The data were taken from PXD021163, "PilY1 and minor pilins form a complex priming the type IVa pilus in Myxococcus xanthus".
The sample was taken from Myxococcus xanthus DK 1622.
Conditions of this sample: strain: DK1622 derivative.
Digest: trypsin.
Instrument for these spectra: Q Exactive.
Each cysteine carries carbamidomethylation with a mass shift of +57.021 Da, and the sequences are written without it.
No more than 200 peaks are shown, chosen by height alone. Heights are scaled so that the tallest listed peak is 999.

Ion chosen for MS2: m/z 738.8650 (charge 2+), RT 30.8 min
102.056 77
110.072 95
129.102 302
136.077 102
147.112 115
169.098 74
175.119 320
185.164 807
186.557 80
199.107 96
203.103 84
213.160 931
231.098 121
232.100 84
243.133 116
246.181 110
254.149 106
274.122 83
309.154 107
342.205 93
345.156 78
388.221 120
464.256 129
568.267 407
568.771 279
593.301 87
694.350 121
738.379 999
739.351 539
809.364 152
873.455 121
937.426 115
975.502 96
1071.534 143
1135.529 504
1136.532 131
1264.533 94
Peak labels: 147.112 is y1 +K, 246.181 is y2 +V, 464.256 is y4 +AM[Oxidation], 593.301 is y5 +E, 694.350 is y6 +T, 809.364 is y7 +D, 937.426 is y8 +Q, 1135.529 is y10 +PT, 568.267 is y10++, 213.160 is b2 +VL, 342.205 is b3 +E, 129.102 is y1-H2O, 1071.534 is y10-CH4SO, 185.164 is a2, 199.107 is int(PT), 203.103 is int(TE-CO), 231.098 is int(TE), 243.133 is int(LE), 102.056 is imm E, 568.771 is y10++ iso1, 1136.532 is y10 iso1
Best hit: VLEPTQDTEAM[Oxidation]VK
Confidence in the match: 0.99
Modified residues: oxidation on M11
Precursor mass error: -1.6 ppm
Intensity explained: 61%
Taxon: Myxococcus xanthus
Observed mass: 1475.715 Da